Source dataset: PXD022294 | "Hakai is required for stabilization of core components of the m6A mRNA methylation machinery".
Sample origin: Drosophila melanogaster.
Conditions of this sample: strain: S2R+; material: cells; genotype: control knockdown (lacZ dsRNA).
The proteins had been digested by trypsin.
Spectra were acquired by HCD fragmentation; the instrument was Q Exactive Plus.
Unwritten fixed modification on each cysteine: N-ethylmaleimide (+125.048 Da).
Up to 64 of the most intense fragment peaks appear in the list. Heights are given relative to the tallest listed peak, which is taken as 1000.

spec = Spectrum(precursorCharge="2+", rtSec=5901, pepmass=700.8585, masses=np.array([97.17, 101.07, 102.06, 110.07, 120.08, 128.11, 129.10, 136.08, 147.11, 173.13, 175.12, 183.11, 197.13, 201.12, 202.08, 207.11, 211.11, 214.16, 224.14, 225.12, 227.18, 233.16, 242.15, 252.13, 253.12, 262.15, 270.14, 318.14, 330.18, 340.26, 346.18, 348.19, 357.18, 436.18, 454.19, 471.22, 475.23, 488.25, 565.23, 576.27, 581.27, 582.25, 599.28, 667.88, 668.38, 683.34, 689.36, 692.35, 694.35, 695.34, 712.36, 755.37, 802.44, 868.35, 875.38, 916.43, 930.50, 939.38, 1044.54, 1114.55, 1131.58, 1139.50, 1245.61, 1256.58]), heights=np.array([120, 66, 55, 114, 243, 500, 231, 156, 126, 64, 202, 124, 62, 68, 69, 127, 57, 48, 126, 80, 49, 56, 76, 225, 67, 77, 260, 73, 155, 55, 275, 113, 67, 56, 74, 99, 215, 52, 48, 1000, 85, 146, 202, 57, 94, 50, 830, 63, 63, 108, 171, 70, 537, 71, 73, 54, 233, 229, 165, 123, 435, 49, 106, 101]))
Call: unidentified
Neutral mass: 1399.702 Da